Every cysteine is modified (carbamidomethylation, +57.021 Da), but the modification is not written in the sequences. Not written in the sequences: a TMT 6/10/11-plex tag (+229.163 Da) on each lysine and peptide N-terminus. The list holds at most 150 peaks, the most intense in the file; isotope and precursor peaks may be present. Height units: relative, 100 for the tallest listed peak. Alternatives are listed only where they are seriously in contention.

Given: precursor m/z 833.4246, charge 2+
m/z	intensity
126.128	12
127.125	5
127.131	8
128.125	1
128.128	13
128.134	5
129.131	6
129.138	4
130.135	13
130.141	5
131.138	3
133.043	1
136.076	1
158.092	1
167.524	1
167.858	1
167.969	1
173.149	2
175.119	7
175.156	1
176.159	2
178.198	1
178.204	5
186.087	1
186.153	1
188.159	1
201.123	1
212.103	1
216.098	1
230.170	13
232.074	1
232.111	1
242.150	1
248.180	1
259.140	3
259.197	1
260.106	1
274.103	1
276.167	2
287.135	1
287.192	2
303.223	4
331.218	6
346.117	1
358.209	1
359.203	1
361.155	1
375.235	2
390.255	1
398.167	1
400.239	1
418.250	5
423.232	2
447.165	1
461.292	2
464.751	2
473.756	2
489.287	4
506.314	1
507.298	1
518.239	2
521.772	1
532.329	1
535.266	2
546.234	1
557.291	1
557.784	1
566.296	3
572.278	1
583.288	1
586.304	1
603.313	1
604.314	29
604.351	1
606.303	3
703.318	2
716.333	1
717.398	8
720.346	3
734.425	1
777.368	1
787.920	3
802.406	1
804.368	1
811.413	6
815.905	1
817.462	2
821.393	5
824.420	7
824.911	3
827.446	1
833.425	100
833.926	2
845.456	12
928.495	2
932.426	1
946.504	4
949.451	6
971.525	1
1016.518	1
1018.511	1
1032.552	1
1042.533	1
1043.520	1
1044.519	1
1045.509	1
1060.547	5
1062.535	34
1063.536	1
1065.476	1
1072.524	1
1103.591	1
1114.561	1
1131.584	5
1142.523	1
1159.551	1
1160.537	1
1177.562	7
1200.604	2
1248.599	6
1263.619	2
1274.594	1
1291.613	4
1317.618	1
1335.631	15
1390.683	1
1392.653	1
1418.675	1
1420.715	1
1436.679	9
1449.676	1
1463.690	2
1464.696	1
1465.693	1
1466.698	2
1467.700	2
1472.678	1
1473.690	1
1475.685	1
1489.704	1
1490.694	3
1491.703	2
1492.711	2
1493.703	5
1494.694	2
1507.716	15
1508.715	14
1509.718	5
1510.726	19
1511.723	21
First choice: TSADLQTNACVTR 0.99
Mass error: -0.5 ppm | Cleavages seen: 12 of 12 | Protein: Arsenite methyltransferase (As3mt, Q91WU5) | Residues: 24-36 | Neutral mass: 1664.835 Da
Assignments:
126.128 → reporter
127.125 → reporter
127.131 → reporter
128.125 → reporter
128.128 → reporter
128.134 → reporter
129.131 → reporter
129.138 → reporter
130.135 → reporter
130.141 → reporter
131.138 → reporter
133.043 → Imm-C(cam)
158.092 → y(1)-NH3+
175.119 → y(1)+
186.087 → internal NA
201.123 → internal VT
216.098 → internal TN
230.170 → intact tag
232.074 → internal AC
232.111 → internal CV-CO
242.150 → internal LQ
259.140 → y(2)-NH3+
260.106 → internal CV
274.103 → internal SAD
276.167 → y(2)+
287.135 → internal TNA
303.223 → a(1)+
331.218 → b(1)+
346.117 → internal NAC
358.209 → y(3)-NH3+
361.155 → internal CVT
375.235 → y(3)+
390.255 → a(2)+
400.239 → b(2)-H2O+
418.250 → b(2)+
447.165 → internal TNAC
461.292 → a(3)+
489.287 → b(3)+
518.239 → y(4)-NH3+
535.266 → y(4)+
586.304 → b(4)-H2O+
604.314 → b(4)+
606.303 → y(5)+
703.318 → y(6)-NH3+
717.398 → b(5)+
720.346 → y(6)+
804.368 → y(7)-NH3+
817.462 → a(6)+
821.393 → y(7)+
824.420 → parent-H2O++
824.911 → parent-NH3++
827.446 → b(6)-H2O+
833.425 → parent++
833.926 → parent++ M+1
845.456 → b(6)+
928.495 → b(7)-H2O+
932.426 → y(8)-NH3+
946.504 → b(7)+
949.451 → y(8)+
1032.552 → a(8)+
1042.533 → b(8)-H2O+
1043.520 → b(8)-NH3+
1044.519 → b(8)-NH3+ M+1
1045.509 → y(9)-NH3+
1060.547 → b(8)+
1062.535 → y(9)+
1063.536 → y(9)+ M+1
1103.591 → a(9)+
1114.561 → b(9)-NH3+
1131.584 → b(9)+
1159.551 → y(10)-H2O+
1160.537 → y(10)-NH3+
1177.562 → y(10)+
1248.599 → y(11)+
1263.619 → a(10)+
1274.594 → b(10)-NH3+
1291.613 → b(10)+
1317.618 → y(12)-H2O+
1335.631 → y(12)+
1390.683 → b(11)+

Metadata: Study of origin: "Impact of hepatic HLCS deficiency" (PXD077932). Taxonomy: Mus musculus. The sample: run type: fraction series; material: liver; genotype: Hlcs floxed; time: 24 h fasted; tmt mix: eGFP-injected control and iCre-injected Hlcs liver knockout; fraction: 24. Digestion of the proteins employed trypsin. Fragmentation was carried out by HCD, with Orbitrap Fusion Lumos as the instrument.